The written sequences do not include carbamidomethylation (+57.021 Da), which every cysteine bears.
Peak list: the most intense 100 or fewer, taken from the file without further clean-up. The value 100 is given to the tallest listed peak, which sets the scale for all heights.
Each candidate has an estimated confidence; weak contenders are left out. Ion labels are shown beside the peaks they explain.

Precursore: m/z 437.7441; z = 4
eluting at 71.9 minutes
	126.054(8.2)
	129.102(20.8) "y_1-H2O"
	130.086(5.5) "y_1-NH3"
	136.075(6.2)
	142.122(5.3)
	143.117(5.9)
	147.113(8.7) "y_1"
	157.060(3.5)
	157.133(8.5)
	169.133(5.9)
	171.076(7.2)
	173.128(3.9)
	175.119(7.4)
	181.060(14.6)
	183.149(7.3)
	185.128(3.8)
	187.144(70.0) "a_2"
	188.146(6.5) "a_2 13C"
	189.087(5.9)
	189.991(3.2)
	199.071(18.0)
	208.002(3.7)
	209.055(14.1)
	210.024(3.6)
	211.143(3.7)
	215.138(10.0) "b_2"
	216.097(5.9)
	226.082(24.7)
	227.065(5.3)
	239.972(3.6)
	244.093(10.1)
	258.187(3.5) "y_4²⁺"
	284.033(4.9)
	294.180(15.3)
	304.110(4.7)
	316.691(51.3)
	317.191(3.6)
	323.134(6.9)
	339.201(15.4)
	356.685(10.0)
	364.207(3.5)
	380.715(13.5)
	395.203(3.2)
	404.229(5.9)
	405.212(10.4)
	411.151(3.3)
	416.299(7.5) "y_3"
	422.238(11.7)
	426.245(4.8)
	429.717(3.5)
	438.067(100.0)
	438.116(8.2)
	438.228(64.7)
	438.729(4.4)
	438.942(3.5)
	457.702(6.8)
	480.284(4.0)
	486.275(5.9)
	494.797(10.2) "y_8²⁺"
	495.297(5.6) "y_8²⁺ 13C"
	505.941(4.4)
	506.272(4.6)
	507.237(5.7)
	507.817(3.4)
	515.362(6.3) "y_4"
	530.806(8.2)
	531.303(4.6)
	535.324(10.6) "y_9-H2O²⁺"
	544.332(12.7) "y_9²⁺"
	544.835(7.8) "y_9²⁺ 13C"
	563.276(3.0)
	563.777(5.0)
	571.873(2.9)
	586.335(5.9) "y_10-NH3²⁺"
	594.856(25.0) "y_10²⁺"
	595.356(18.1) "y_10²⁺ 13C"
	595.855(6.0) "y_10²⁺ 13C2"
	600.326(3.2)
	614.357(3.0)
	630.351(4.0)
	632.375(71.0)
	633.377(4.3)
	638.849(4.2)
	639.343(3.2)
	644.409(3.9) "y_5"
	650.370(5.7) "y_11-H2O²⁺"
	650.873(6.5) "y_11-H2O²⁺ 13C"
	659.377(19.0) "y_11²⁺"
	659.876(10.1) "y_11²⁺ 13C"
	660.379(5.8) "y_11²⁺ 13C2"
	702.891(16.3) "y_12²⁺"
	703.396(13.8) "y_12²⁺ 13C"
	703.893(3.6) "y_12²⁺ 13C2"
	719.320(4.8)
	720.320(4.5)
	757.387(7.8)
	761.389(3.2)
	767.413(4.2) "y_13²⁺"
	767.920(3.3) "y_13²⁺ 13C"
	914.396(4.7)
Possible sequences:
1) TIESETVRTSEVLRK [confident]
Molecular formula: C73H130N22O27 | Theoretical neutral mass: 1746.9476 Da | Bonds covered: 10 of 14 | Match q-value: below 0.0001 | Species: Homo sapiens | Precursor neutral mass: 1746.947 Da | Order not shown by the fragments: T1-I2, R8-S10, L13-R14

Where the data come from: Organisms in this study: Homo sapiens and Mus musculus. Cleavage enzyme: trypsin. Spectra from Q Exactive.